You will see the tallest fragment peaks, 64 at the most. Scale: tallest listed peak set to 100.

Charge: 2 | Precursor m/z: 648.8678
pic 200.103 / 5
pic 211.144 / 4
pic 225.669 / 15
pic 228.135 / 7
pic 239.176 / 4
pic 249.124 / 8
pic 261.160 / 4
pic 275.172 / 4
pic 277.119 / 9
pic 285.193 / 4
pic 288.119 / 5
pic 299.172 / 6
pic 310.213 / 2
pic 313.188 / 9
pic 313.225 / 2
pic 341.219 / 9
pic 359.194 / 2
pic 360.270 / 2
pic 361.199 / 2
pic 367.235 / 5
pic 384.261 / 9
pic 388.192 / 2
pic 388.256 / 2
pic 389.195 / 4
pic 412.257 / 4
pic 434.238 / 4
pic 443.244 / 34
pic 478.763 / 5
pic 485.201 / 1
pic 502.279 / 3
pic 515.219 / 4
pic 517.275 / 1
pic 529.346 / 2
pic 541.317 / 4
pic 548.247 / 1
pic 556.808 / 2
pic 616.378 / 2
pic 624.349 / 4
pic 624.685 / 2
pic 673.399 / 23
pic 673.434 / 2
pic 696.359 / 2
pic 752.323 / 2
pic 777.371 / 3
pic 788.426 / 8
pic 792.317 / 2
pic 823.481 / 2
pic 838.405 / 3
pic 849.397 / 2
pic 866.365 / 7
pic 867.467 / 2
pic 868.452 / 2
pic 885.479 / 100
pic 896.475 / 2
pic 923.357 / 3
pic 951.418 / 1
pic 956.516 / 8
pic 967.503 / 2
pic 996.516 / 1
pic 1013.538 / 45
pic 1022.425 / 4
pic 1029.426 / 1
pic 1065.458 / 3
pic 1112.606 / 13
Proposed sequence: ALVGAPDGSQIIR [99%]
Molecular formula: C56H97N17O18
Calculated mass: 1295.7197 Da
Explained intensity: 64%
Cleavages seen: 8 of 12
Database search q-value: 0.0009
Neutral mass: 1295.721 Da
Residues the ladder does not order: A1-L2, Q10-R13
Fragment assignments:
| m/z | ion |
|---|---|
| 228.14 | int. VGA |
| 313.23 | a4 |
| 341.22 | b4 |
| 384.26 | y3-NH3 |
| 412.26 | b5 |
| 434.24 | y8-H2O++ |
| 443.24 | y8++ |
| 478.76 | y9++ |
| 485.20 | int. PDGSQ |
| 529.35 | y4 |
| 556.81 | y11++ |
| 616.38 | y5 |
| 673.40 | y6 |
| 788.43 | y7 |
| 867.47 | y8-H2O |
| 868.45 | y8-NH3 |
| 885.48 | y8 |
| 956.52 | y9 |
| 996.52 | y10-NH3 |
| 1013.54 | y10 |
| 1112.61 | y11 |

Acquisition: Proteins were subjected to digestion with trypsin. Instrument = Orbitrap Exploris 480; fragmentation = HCD.